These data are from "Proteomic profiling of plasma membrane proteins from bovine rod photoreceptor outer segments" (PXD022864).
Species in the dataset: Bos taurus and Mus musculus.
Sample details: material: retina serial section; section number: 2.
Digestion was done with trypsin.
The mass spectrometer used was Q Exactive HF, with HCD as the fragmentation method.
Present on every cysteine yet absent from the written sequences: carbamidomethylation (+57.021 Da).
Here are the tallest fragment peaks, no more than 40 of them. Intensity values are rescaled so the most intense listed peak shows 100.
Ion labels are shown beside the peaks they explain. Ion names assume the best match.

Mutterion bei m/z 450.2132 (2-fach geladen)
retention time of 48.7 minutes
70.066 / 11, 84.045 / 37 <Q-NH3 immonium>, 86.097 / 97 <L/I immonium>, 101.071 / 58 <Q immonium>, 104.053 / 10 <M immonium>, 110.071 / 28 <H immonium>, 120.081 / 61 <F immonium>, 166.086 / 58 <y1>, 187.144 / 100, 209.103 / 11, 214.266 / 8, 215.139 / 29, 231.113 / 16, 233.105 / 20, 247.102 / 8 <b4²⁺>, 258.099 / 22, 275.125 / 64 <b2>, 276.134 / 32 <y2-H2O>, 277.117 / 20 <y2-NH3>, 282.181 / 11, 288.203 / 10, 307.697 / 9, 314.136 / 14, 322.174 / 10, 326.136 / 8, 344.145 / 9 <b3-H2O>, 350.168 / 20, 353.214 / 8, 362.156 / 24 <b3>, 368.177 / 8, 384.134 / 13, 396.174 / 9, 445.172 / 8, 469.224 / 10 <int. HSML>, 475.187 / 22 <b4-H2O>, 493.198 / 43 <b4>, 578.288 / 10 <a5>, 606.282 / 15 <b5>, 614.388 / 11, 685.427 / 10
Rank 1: HHSMLQF
How sure: confident, 98%
Other contenders: none in contention
PTMs: none; Error: -0.1 ppm; Intensity explained: 62%; Source protein: Retinal-specific phospholipid-transporting ATPase ABCA4 (Abca4, O35600); Taxon: Mus musculus; Precursor neutral mass: 898.412 Da; Cleavage: one end was not made by the enzyme